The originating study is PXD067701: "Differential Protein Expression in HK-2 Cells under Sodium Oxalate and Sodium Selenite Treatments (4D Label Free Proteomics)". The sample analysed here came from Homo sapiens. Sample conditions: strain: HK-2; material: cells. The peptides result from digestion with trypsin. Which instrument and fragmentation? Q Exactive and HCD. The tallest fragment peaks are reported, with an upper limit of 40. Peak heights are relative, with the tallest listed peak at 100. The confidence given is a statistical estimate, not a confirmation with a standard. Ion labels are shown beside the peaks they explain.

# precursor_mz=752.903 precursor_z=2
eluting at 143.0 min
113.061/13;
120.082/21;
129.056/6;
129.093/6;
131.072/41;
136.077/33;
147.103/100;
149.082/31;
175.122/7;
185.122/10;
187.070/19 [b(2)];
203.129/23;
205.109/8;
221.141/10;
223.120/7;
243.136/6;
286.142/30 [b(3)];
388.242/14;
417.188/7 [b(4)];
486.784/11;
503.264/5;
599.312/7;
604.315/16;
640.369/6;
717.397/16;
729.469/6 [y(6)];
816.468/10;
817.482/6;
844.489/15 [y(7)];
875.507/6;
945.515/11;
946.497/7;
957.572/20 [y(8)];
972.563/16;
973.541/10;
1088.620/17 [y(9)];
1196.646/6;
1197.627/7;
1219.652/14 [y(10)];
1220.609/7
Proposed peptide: DAVMMLDDLLQLK - strong
Mods: none
Protein match: T-complex protein 1 subunit eta (CCT7, Q99832)
Residues: 181-193
Protein's organism: Homo sapiens
Specificity: one end was not made by the enzyme
Order not fixed by the main ion series: D1-A2, D8-K13